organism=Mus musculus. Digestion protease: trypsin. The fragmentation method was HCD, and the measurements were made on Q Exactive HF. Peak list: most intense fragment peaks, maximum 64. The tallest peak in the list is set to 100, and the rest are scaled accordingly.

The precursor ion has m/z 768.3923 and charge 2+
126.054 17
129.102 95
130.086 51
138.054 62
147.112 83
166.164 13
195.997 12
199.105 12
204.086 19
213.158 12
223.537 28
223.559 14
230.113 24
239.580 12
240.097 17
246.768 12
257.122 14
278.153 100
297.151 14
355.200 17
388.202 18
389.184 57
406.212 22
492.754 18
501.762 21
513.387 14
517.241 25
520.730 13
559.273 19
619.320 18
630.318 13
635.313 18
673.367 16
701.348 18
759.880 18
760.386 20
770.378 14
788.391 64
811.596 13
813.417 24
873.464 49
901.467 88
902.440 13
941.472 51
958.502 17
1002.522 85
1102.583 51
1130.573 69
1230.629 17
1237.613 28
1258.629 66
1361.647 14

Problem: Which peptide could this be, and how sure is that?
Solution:
1. RTETAAASLTQQMK - 0.99

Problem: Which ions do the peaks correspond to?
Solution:
- 129.102: y1-H2O
- 130.086: y1-NH3
- 147.112: y1
- 230.113: internal TQ
- 257.122: internal QQ
- 278.153: y2
- 388.202: y3-H2O
- 389.184: y3-NH3
- 406.212: y3
- 492.754: b10-H2O++
- 501.762: b10++
- 517.241: y4-NH3
- 559.273: b5
- 630.318: b6
- 635.313: y5
- 701.348: b7
- 759.880: precursor-NH3++
- 760.386: a8
- 770.378: b8-H2O
- 788.391: b8
- 901.467: b9
- 1002.522: b10
- 1102.583: a11
- 1130.573: b11
- 1258.629: b12
- 1361.647: y13-H2O

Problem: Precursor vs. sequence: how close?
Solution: Using the theoretical m/z of 768.3959, one obtains an error of -4.7 ppm.

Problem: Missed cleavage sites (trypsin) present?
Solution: No cut occurred after R1, so the count is 1.